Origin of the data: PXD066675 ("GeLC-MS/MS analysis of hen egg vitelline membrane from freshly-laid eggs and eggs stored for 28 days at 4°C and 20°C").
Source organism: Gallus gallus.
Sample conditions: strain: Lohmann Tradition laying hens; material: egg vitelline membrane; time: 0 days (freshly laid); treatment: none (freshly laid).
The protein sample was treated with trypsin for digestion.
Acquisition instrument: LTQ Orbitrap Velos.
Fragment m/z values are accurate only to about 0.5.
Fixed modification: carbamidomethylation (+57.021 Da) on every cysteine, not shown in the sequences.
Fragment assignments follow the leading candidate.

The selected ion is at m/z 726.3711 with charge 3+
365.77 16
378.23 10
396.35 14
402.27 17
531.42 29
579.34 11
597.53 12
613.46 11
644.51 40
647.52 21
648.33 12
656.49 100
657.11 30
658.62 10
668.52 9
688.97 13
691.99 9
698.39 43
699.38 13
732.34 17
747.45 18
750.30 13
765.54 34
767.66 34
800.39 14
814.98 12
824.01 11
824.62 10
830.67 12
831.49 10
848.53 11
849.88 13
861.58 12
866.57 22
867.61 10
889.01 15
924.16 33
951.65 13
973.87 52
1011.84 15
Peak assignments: 402.27 (y4), 531.42 (y5), 579.34 (b5 or y11++), 644.51 (y6), 656.49 (y13++), 732.34 (b14++), 747.45 (b7-H2O or y15-H2O++), 765.54 (b7), 767.66 (b15++), 800.39 (y16++), 824.01 (b16++), 848.53 (b8-H2O), 866.57 (b8), 867.61 (b8 13C), 924.16 (b18++), 973.87 (b19++)
Putative peptide: WASSFSVTPGTNNLALEAVGR
Confidence in the match: very likely, 90%
Mods: none
Molecular formula: C96H149N27O31
Calculated monoisotopic mass: 2176.0913 Da
Explained intensity: 57%
Backbone bonds with an ion: 9 of 20
Observed mass: 2176.091 Da
Stretches of unproven order: W1-F5, S6-V7, P9-L14, G20-R21